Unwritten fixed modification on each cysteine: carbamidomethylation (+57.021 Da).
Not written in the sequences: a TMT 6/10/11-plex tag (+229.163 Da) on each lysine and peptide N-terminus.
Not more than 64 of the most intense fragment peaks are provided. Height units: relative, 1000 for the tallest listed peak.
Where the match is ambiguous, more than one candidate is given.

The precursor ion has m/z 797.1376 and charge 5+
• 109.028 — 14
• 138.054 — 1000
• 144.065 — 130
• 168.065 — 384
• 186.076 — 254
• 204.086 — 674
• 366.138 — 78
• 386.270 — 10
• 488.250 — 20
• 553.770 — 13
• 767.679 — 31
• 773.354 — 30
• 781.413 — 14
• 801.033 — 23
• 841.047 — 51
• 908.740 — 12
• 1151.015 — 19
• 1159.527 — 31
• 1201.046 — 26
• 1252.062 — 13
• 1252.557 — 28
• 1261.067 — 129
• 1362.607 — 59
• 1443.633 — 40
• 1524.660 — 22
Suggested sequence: RHEEGHMLN[+1663.6082]CTCFGQGR [very likely, 90%]
Mods: an N-glycan of composition HexNAc5Hex4 on N9
Elemental formula: C155[13C]4H254N37[15N]O74S3
Monoisotopic mass: 3980.6547 Da
Error: -0.8 ppm
Matched intensity: 95%
Cleavages seen: 4 of 16
Protein: Fibronectin (Fn1, P11276)
Protein's organism: Mus musculus
Neutral mass: 3980.652 Da
Fragment ions:
138.05: HexNAc fragment
144.07: HexNAc fragment
168.07: HexNAc-2H2O
186.08: HexNAc-H2O
204.09: HexNAc
366.14: HexHexNAc
386.27: b1
488.25: b6^2
553.77: b7^2
773.35: Y0^3
781.41: b4
841.05: Y1^3
908.74: Y2^3
1159.53: Y0^2
1261.07: Y1^2
1362.61: Y2^2
1443.63: Y3^2
1524.66: Y4^2

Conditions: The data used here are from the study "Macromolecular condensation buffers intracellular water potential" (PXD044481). The specimen is from Mus musculus. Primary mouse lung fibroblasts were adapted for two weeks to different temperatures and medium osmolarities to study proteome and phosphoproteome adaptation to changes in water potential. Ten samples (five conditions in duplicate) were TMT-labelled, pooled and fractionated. Conditions of this sample: material: primary lung fibroblasts; tmt channels: control, hypoosmotic, hyperosmotic, low temperature, high temperature (duplicates) mixed in one run. The sample was digested using trypsin. Fragmentation by HCD; spectra measured on Q Exactive.